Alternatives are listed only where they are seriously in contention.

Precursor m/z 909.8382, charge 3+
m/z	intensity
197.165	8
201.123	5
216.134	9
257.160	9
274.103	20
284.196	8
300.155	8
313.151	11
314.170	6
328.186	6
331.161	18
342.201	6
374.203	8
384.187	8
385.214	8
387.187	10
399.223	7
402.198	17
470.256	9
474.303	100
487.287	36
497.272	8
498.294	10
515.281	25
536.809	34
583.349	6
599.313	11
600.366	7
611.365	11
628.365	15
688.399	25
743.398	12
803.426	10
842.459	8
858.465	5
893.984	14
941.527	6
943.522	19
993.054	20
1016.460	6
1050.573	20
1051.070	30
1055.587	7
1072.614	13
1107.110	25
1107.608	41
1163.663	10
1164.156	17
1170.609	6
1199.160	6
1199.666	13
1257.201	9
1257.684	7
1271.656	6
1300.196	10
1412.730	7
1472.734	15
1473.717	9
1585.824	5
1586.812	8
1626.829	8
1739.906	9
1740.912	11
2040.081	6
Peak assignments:
ion	m/z
y4	474.303
y6	688.399
y7	803.426
y9	1072.614
y9²⁺	536.809
y15²⁺	858.465
y16²⁺	893.984
y17²⁺	943.522
y18²⁺	993.054
y19²⁺	1050.573
y20²⁺	1107.110
y21²⁺	1163.663
y22²⁺	1199.160
y24²⁺	1300.196
b2	216.134
b3	331.161
b4	402.198
b5	515.281
b6	628.365
b7	743.398
b8	842.459
b9	941.527
b19	2040.081
y2-NH3	257.160
y9-NH3	1055.587
y10-NH3	1170.609
y11-NH3	1271.656
y13-NH3	1472.734
y14-NH3	1585.824
b3-H2O	313.151
b4-H2O	384.187
b5-H2O	497.272
b12-NH3²⁺	611.365
a4	374.203
a5	487.287
int LS	201.123
int SDA	274.103
int VAL	284.196
int DAI	300.155
int DVV	314.170
int LDV	328.186
int ILD	342.201
int SDAI	387.187
y19²⁺ 13C	1051.070
y20²⁺ 13C	1107.608
y21²⁺ 13C	1164.156
y22²⁺ 13C	1199.666
Best match: KSDAILDVVALLSNTDIRDVDSIVR (very high)
Modified residues: none
Formula: C117H203N33O41
Theoretical neutral mass: 2726.4814 Da
Precursor mass error: +4.2 ppm
Share of listed intensity explained: 84%
Bonds covered: 14 of 24
Order taken from the database: L11-D16, I17-R18, V20-D21, S22-R25

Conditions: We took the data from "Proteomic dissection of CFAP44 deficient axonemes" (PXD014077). Species: Leishmania mexicana MHOM/GT/2001/U1103. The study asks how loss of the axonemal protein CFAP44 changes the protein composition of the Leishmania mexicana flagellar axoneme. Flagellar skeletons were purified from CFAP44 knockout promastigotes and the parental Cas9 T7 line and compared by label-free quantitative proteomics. Sample conditions: strain: MHOM/GT/2001/U1103 Cas9 T7; material: flagellar skeletons (axonemes) of promastigotes; genotype: parental (Cas9 T7); extract: detergent- and salt-insoluble flagellar skeleton fraction. Proteolysis was carried out with trypsin. Instrument used: Q Exactive. Fragmentation used: HCD.